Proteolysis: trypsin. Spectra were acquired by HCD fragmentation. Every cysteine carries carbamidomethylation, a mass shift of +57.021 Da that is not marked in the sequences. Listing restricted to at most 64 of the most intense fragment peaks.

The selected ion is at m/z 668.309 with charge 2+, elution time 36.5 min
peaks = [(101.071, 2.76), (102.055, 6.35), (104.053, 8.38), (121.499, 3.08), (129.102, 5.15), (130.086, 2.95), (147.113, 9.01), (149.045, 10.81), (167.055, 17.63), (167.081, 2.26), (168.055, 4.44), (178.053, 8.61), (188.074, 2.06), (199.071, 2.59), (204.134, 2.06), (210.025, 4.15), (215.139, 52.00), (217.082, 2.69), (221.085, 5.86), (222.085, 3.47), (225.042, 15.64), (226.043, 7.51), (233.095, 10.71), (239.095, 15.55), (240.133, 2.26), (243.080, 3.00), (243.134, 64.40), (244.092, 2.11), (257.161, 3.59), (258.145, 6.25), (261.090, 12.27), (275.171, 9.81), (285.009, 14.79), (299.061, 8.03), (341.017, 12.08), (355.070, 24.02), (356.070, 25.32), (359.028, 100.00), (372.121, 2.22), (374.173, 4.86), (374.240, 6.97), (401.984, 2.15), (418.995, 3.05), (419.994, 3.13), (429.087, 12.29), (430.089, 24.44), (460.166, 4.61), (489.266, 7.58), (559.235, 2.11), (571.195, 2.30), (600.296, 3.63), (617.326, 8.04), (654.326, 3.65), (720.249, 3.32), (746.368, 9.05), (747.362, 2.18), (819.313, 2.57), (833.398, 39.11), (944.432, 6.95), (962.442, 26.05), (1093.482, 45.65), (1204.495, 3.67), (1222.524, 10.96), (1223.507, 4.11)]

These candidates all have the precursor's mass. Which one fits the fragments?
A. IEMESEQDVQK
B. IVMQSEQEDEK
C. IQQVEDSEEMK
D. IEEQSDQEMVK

The peptide is IEMESEQDVQK (A).

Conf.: 0.99
Peak assignments:
m/z 101.071: Q immonium
m/z 102.055: E immonium
m/z 104.053: M immonium
m/z 129.102: y1-H2O
m/z 130.086: y1-NH3
m/z 147.113: y1
m/z 199.071: int. ES-H2O
m/z 215.139: a2
m/z 217.082: int. ES
m/z 233.095: int. EM-CO
m/z 243.080: int. EM-H2O
m/z 243.134: b2
m/z 244.092: int. QD
m/z 257.161: y2-H2O
m/z 258.145: y2-NH3
m/z 261.090: int. EM
m/z 275.171: y2
m/z 374.173: b3
m/z 374.240: y3
m/z 460.166: int. SEQD
m/z 489.266: y4
m/z 600.296: y5-NH3
m/z 617.326: y5
m/z 746.368: y6
m/z 833.398: y7
m/z 944.432: y8-H2O
m/z 962.442: y8
m/z 1093.482: y9
m/z 1222.524: y10